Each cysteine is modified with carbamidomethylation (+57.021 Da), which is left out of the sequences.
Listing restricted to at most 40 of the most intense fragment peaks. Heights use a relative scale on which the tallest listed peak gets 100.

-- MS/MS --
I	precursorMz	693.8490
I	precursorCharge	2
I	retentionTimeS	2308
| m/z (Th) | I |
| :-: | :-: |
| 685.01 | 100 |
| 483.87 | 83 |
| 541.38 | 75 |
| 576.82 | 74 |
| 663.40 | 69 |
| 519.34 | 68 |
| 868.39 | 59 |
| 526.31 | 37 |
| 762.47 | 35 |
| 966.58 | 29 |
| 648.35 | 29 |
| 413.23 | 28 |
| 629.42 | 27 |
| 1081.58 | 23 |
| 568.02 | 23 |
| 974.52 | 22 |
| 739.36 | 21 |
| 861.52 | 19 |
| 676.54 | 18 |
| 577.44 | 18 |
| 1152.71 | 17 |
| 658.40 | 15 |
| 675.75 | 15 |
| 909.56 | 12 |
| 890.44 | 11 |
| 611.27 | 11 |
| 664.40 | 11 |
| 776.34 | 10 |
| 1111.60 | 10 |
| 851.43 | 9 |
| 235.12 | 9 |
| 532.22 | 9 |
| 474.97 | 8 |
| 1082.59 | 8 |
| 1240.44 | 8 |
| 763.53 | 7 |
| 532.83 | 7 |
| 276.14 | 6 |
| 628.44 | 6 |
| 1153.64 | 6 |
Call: AYAN(+0.98)GFVHLHTR
P(correct): 99%
Modifications: deamidation on N4 | Formula: C63H91N19O17 | Calculated monoisotopic mass: 1385.6840 Da | Precursor mass error: -0.4 ppm | Bond coverage: 10 of 11 | Precursor neutral mass: 1385.683 Da | Stretches of unproven order: T11-R12
Fragment ions: 685.01 (prec-H2O^2), 483.87 (y8^2), 541.38 (y9^2), 576.82 (y10^2), 663.40 (y5), 526.31 (y4), 762.47 (y6), 966.58 (y8), 413.23 (y3), 1081.58 (y9), 568.02 (y10-H2O^2), 974.52 (b9), 861.52 (b8), 1152.71 (y10), 658.40 (y11^2), 909.56 (y7), 664.40 (y5 13C), 1111.60 (b10), 235.12 (b2), 474.97 (y8-H2O^2), 1082.59 (y9 13C), 763.53 (y6 13C), 276.14 (y2), 1153.64 (y10 13C)

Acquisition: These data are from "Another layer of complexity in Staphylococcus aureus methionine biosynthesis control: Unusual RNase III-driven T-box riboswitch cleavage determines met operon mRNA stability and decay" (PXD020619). Derived from Staphylococcus aureus subsp. aureus str. Newman. Recorded for this sample: strain: Newman; material: cells; medium: chemically defined medium without methionine; treatment: methionine addition after methionine deprivation; dose: 10 mM methionine; time: 240 min after methionine addition; method: Orbitrap Elite, label-free. The peptides result from digestion with trypsin. Precursor fragmentation: CID. Fragment masses are of low resolution, good to about 0.5 m/z.